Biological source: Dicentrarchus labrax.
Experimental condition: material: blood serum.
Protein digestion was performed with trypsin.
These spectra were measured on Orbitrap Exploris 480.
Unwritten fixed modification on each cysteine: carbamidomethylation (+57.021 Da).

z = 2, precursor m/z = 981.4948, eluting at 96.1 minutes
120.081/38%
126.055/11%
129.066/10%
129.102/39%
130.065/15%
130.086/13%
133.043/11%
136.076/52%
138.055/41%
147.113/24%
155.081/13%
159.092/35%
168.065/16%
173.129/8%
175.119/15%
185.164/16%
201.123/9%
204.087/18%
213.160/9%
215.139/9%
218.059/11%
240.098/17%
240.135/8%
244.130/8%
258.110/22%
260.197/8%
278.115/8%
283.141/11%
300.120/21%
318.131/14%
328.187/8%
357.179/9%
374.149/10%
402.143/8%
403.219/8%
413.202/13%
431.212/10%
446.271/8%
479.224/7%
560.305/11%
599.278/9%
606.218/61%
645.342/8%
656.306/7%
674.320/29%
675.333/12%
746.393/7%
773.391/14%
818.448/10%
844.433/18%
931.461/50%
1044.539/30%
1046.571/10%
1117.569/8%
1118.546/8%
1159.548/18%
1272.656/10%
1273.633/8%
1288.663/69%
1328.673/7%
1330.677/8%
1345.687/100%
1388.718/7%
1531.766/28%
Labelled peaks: 175.119: y1+ +R | 773.391: y7+ | 844.433: y8+ +A | 931.461: y9+ +S | 1044.539: y10+ +L | 1345.687: y13+ +GPF | 1531.766: y14+ +W | 318.131: b3+ +ETS | 431.212: b4+ +L | 674.320: b6+ +WG | 1118.546: b10+ | 1288.663: b12+ +AV | 1328.673: y13-NH3+ | 300.120: b3-H2O+ | 413.202: b4-H2O+ | 599.278: b5-H2O+ | 656.306: b6-H2O+ | 403.219: a4+ | 155.081: int GP | 173.129: int SL-CO | 201.123: int SL | 240.098: int EQ-H2O | 258.110: int EQ | 120.081: F immonium | 159.092: W immonium
Match: ETSLWGPFLSAVNGEQAR (prob. 90%)
Modifications: none
Chemical formula: C87H132N24O28
Calculated monoisotopic mass: 1960.9643 Da
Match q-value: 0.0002
Species: Dicentrarchus labrax
Neutral mass: 1960.975 Da